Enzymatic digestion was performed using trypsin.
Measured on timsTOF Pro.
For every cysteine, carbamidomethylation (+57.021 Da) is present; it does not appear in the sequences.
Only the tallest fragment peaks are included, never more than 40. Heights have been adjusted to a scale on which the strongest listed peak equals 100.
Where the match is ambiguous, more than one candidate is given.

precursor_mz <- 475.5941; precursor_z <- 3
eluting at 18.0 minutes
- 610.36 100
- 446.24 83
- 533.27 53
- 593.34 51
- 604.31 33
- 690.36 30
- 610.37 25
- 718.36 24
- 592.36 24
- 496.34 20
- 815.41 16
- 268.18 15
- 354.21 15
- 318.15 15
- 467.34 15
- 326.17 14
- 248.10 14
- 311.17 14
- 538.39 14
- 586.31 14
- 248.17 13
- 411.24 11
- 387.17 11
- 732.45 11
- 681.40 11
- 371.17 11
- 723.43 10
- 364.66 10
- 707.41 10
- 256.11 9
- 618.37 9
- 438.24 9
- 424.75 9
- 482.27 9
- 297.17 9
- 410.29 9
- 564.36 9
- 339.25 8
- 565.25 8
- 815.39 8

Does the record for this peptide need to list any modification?
No modifications to list.

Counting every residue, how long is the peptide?
It has 13 residues.

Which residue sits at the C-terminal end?
Lysine [K].

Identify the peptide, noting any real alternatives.
#1 KRPIDPNASPMAK (99%)

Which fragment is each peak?
446.24 -> y4, 533.27 -> y5, 593.34 -> b5-NH3, 604.31 -> y6, 610.37 -> b5, 718.36 -> y7, 592.36 -> b5-H2O, 815.41 -> y8, 268.18 -> b2-NH3, 354.21 -> b6^2, 326.17 -> int(PID), 586.31 -> y6-H2O, 248.17 -> b4^2, 411.24 -> b7^2, 387.17 -> int(ASPM), 707.41 -> b6, 438.24 -> b8-NH3^2, 482.27 -> int(RPID), 297.17 -> b5-NH3^2